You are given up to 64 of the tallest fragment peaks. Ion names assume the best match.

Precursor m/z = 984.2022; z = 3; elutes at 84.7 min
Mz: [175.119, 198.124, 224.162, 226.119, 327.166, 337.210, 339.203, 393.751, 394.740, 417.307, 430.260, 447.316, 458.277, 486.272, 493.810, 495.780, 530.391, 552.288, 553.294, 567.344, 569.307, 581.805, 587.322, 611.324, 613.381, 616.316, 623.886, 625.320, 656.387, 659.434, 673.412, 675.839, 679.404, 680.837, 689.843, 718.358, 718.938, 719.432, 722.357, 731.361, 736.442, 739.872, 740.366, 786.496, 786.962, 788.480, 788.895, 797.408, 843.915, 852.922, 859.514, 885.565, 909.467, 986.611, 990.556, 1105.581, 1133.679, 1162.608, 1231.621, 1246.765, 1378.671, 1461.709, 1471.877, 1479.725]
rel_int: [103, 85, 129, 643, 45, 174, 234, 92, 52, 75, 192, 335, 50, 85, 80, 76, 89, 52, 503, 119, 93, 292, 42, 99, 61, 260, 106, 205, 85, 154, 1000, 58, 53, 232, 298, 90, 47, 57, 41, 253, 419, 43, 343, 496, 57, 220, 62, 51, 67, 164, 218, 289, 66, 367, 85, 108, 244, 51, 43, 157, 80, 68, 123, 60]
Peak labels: 175.119 [y1] | 198.124 [internal-PQ-CO] | 224.162 [y2++] | 226.119 [internal-PQ] | 327.166 [internal-TPQ] | 337.210 [y4++] | 339.203 [internal-PQL] | 393.751 [y5++] | 394.740 [b4++] | 417.307 [b1] | 430.260 [b5++] | 447.316 [y2] | 486.272 [internal-PQLF] | 493.810 [y7++] | 495.780 [b6++] | 530.391 [b2] | 553.294 [b7++] | 567.344 [y8++] | 581.805 [b8++] | 587.322 [internal-PQLFT] | 616.316 [b9-H2O++] | 623.886 [y9++] | 625.320 [b9++] | 656.387 [y4-NH3] | 659.434 [b3] | 673.412 [y4] | 679.404 [y10-NH3++] | 680.837 [b10-H2O++] | 689.843 [b10++] | 731.361 [b11-H2O++] | 736.442 [y11++] | 740.366 [b11++] | 786.496 [y5] | 786.962 [y12++] | 788.480 [b4] | 788.895 [b12++] | 843.915 [b13-H2O++] | 852.922 [b13++] | 859.514 [b5] | 885.565 [y6] | 909.467 [b14++] | 986.611 [y7] | 990.556 [b6] | 1105.581 [b7] | 1133.679 [y8] | 1162.608 [b8] | 1231.621 [b9-H2O] | 1246.765 [y9] | 1378.671 [b10] | 1461.709 [b11-H2O] | 1471.877 [y11] | 1479.725 [b11]
First choice: [iTRAQ4plex]-K[iTRAQ4plex]IEEAMDGSETPQLFTVLPEK[iTRAQ4plex]R
Confidence: 99%
Next best: -
PTMs: an iTRAQ 4-plex tag on the N-terminus, an iTRAQ 4-plex tag on K1 and an iTRAQ 4-plex tag on K21
Formula: C122[13C]9H216N31[15N]3O40S
Calculated monoisotopic mass: 2949.5847 Da
Precursor mass error: +0.0 ppm
From protein: Splicing factor 3B subunit 2 (SF3B2, Q13435)
Organism: Homo sapiens

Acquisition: Biological source: Homo sapiens. Sample details: strain: HCT116; material: cells; health: colorectal cancer; itraq mix: metastatic clone (116, 117) vs non-metastatic parent clone (114, 115). Proteins were digested with trypsin. Spectrometer: LTQ Orbitrap Velos.